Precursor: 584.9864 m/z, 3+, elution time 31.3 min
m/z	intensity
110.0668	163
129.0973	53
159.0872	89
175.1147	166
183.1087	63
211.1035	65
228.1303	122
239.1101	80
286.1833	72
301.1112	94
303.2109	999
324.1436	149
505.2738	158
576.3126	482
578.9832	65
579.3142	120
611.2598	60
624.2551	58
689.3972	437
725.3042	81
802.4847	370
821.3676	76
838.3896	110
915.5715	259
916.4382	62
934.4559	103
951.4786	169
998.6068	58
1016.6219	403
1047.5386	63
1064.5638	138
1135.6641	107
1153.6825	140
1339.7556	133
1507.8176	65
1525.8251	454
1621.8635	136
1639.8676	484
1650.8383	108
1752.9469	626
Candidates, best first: {"INGEWHTIILASDKR": "99%"}
Modifications: none
Monoisotopic mass: 1751.9319 Da
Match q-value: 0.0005
Precursor neutral mass: 1751.937 Da
Stretches of unproven order: G3-E4, S12-D13, K14-R15
What each peak is: 303.2109: y2; 505.2738: y4; 576.3126: y5; 689.3972: y6; 802.4847: y7; 915.5715: y8; 1016.6219: y9; 1153.6825: y10; 1339.7556: y11; 1525.8251: y13; 1639.8676: y14; 838.3896: b7; 951.4786: b8; 1064.5638: b9; 286.1833: y2-NH3; 998.6068: y9-H2O; 1135.6641: y10-H2O; 1507.8176: y13-H2O; 1621.8635: y14-H2O; 821.3676: b7-NH3; 934.4559: b8-NH3; 1047.5386: b9-NH3; 578.9832: precursor-H2O+++; 579.3142: precursor-NH3+++; 1752.9469: precursor

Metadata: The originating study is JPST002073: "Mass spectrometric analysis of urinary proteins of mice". Species sampled: Mus musculus. Recorded for this sample: material: urine. Enzyme: trypsin. MS instrument: TripleTOF 5600.